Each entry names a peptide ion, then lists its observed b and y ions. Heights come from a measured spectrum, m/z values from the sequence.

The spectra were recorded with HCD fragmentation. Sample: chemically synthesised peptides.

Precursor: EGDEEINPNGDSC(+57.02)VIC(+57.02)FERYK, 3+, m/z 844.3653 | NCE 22
(1115.499 4) = y18(2+)
(1050.978 12) = y17(2+)
(986.456 34) = y16(2+)
(929.914 75) = y15(2+)
(872.893 100) = y14(2+)
(824.366 8) = y13(2+)
(767.345 4) = y12(2+)
(673.268 5) = b6
(560.183 10) = b5
(431.141 2) = b4
(302.098 3) = b3

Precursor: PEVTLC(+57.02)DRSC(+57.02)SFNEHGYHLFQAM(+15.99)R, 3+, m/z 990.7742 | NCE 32
(1695.710 19) = b14
(1152.002 24) = b19(2+)
(1138.546 49) = y9
(1095.460 21) = b18(2+)
(1026.931 31) = b17(2+)
(945.399 56) = b16(2+)
(918.461 44) = y7
(916.888 25) = b15(2+)
(848.359 17) = b14(2+)
(668.318 20) = y5
(638.306 17) = y10(2+)
(427.219 19) = b4
(326.171 23) = b3
(227.103 100) = b2
(175.119 50) = y1

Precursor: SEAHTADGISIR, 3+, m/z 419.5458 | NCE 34
(832.452 20) = y8
(769.311 13) = b8
(731.405 11) = y7
(712.290 3) = b7
(660.367 10) = y6
(597.263 3) = b6
(545.341 25) = y5
(526.226 6) = b5
(488.319 7) = y4
(485.259 3) = y9(2+)
(425.178 10) = b4
(375.235 100) = y3
(356.648 1) = b7(2+)
(288.203 10) = y2
(288.119 1) = b3
(217.082 8) = b2
(188.121 2) = y3(2+)
(175.119 33) = y1

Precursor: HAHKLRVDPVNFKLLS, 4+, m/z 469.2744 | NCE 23
(957.538 1) = b8
(917.545 4) = y8
(828.478 1) = b14(2+)
(820.493 1) = y7
(771.936 4) = b13(2+)
(721.424 55) = y6
(707.889 5) = b12(2+)
(700.917 1) = y12(2+)
(634.355 13) = b11(2+)
(607.381 21) = y5
(590.349 39) = b15(3+)
(587.341 1) = b5
(577.333 37) = b10(2+)
(552.655 30) = b14(3+)
(527.799 100) = b9(2+)
(514.960 4) = b13(3+)
(510.312 1) = y13(3+)
(479.272 34) = b8(2+)
(474.257 1) = b4
(472.262 2) = b12(3+)
(460.313 10) = y4
(459.276 3) = y8(2+)
(423.239 32) = b11(3+)
(421.759 1) = b7(2+)
(410.750 1) = y7(2+)
(385.224 56) = b10(3+)
(361.216 9) = y6(2+)
(352.202 81) = b9(3+)
(346.162 2) = b3
(332.218 1) = y3
(319.851 76) = b8(3+)
(304.194 3) = y5(2+)
(237.632 2) = b4(2+)
(219.134 5) = y2
(209.103 7) = b2
(173.585 1) = b3(2+)
(110.071 2) = imm. H
(106.050 26) = y1

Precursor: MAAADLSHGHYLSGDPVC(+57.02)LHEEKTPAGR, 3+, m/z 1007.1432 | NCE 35
(1526.669 26) = b15
(1493.753 60) = y13
(1024.517 91) = y9
(991.441 28) = b10
(887.458 88) = y8
(854.383 38) = b9
(797.361 34) = b8
(763.838 26) = b15(2+)
(758.416 85) = y7
(747.380 24) = y13(2+)
(649.320 25) = y11(2+)
(629.373 65) = y6
(512.762 61) = y9(2+)
(460.186 45) = b5
(400.230 100) = y4
(274.122 79) = b3
(203.085 76) = b2
(175.119 80) = y1

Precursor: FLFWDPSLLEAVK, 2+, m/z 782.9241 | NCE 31
(1417.773 1) = y12
(1304.688 17) = y11
(1157.620 27) = y10
(971.541 42) = y9
(856.514 100) = y8
(759.461 5) = y7
(709.334 3) = b5
(672.429 4) = y6
(594.307 3) = b4
(579.314 1) = y10(2+)
(559.345 11) = y5
(446.261 12) = y4
(428.761 5) = y8(2+)
(408.228 11) = b3
(317.218 8) = y3
(261.160 73) = b2
(246.181 3) = y2
(147.113 7) = y1